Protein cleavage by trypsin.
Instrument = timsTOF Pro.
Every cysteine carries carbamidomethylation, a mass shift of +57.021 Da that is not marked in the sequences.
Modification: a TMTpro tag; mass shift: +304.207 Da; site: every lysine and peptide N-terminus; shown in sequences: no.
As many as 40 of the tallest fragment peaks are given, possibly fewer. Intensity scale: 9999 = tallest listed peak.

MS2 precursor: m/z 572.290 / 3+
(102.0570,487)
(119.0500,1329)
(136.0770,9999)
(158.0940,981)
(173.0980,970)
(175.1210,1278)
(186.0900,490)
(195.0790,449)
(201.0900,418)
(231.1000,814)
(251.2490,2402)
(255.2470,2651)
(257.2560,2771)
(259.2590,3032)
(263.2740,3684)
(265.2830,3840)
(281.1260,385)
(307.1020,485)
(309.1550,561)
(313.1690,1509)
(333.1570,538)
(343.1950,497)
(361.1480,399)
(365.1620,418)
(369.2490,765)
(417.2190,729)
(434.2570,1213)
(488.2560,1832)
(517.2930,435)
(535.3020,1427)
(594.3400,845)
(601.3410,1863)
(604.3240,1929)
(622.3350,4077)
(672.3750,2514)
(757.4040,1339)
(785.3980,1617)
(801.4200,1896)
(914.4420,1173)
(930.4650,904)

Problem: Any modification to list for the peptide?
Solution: No reportable modification.

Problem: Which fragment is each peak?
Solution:
y1 +R 175.1210
y3 +NQ 417.2190
y4 +A 488.2560
y5 +L 601.3410
y6 +A 672.3750
y7 +E 801.4200
y8 +E 930.4650
b1 +E 434.2570
b2 +T 535.3020
b3 +S 622.3350
b4 +Y 785.3980
b5 +E 914.4420
y1-17 158.0940
b2-18 517.2930
b3-18 604.3240
a3 594.3400
a4 757.4040
Imm-Y 136.0770

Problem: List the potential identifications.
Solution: {"ETSYEEALANQR": 0.99}

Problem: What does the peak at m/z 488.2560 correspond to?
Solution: It is y4 at m/z 488.2560: the last 4 residues (ANQR), charge 1+.